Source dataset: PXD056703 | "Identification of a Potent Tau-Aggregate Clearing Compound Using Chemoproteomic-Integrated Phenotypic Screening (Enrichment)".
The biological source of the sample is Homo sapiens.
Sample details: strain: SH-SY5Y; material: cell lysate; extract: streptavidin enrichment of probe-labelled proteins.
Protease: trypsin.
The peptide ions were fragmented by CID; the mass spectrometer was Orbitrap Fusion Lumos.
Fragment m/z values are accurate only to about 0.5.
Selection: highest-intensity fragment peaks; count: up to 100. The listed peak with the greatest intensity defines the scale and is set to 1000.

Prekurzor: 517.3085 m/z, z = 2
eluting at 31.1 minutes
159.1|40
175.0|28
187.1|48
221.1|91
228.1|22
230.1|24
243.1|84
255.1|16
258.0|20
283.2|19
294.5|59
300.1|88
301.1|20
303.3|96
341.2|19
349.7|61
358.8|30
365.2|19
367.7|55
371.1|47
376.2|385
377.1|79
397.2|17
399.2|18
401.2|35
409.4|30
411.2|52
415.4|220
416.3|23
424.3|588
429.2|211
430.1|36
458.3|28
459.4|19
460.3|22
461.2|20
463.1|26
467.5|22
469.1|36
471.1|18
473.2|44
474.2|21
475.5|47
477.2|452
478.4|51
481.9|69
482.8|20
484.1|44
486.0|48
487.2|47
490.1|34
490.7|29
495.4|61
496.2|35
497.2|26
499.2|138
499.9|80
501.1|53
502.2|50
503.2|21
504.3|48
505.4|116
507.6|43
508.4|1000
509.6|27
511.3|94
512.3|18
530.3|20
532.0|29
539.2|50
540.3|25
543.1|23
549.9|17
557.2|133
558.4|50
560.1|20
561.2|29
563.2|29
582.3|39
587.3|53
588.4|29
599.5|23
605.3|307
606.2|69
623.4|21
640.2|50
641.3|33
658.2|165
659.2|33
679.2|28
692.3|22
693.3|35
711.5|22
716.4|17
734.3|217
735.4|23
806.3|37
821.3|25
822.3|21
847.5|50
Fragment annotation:
376.2	y1
477.2	y2
605.3	y3
734.3	y4
847.5	y5
424.3	y5²⁺
187.1	b2
300.1	b3
429.2	b4
557.2	b5
658.2	b6
587.3	y3-H2O
411.2	b4-H2O
539.2	b5-H2O
640.2	b6-H2O
159.1	a2
508.4	p-H2O²⁺
377.1	y1+i
430.1	b4+i
478.4	y2+i
606.2	y3+i
659.2	b6+i
735.4	y4+i
Call: SVLEQTK[TMT6plex] - 0.99
Formula: C42[13C]4H81N10[15N]O15 | Calculated monoisotopic mass: 1032.6018 Da | Backbone bonds with an ion: 5 of 6 | Observed mass: 1032.602 Da | Residues whose order the peaks leave open: S1-V2